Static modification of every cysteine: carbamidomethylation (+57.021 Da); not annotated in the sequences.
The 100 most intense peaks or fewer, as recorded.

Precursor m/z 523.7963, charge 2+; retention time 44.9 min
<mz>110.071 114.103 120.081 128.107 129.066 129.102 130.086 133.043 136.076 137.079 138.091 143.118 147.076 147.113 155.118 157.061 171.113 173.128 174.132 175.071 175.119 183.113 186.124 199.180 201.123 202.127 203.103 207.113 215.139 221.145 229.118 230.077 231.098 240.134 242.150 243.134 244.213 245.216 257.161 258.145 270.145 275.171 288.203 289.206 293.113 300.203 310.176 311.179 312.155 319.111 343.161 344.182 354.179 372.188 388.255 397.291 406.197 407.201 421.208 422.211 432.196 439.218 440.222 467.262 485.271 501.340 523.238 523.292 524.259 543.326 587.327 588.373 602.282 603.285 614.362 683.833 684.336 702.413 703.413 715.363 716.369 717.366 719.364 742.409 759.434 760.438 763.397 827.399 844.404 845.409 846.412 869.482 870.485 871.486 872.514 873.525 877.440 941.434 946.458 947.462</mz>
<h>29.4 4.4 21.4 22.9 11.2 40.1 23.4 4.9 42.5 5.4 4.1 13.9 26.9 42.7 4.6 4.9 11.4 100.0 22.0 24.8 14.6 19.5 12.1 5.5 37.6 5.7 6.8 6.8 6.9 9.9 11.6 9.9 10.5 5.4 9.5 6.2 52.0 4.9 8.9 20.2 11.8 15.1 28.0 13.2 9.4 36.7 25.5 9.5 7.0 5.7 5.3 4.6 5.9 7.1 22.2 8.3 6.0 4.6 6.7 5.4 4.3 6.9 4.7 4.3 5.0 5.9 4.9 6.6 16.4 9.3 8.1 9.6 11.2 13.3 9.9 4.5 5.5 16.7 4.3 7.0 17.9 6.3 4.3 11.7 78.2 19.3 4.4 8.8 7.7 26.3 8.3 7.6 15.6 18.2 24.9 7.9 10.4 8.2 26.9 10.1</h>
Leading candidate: SSLGNSILQK, 99%
Mods: none; Formula: C44H79N13O16; Calculated mass: 1045.5768 Da; Matched intensity: 30%; Bond coverage: 8 of 9; Source protein: AIG1 family protein (EHI_089670, C4MBS5); Species: Entamoeba histolytica; Measured neutral mass: 1045.578 Da; Stretches of unproven order: none
Peaks accounted for: 147.113 -> y1, 275.171 -> y2, 388.255 -> y3, 501.340 -> y4, 588.373 -> y5, 702.413 -> y6, 759.434 -> y7, 872.514 -> y8, 175.071 -> b2, 129.102 -> y1-H2O, 130.086 -> y1-NH3, 257.161 -> y2-H2O, 258.145 -> y2-NH3, 742.409 -> y7-NH3, 157.061 -> b2-H2O, 270.145 -> b3-H2O, 147.076 -> a2, 372.188 -> int SLGN, 703.413 -> y6 isotope, 760.438 -> y7 isotope, 873.525 -> y8 isotope
Likely interfering peptide: VTELYEYK, 2+, precursor 522.77. Ions: 201.123 -> b2, 310.176 -> y2, 439.218 -> y3, 602.282 -> y4, 715.363 -> y5, 844.404 -> y6

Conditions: The sample was obtained from Entamoeba histolytica HM-1:IMSS. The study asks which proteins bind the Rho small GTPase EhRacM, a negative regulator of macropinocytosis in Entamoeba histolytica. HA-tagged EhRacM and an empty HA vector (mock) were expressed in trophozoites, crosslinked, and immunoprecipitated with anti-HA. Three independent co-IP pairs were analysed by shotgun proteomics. Conditions of this sample: strain: HM-1:IMSS; material: trophozoites; genotype: empty vector (pEhEx-HA mock); treatment: DSP crosslinking; medium: BIS medium; extract: anti-HA co-immunoprecipitation eluate. The sample was digested using trypsin. The instrument was Orbitrap Fusion Lumos.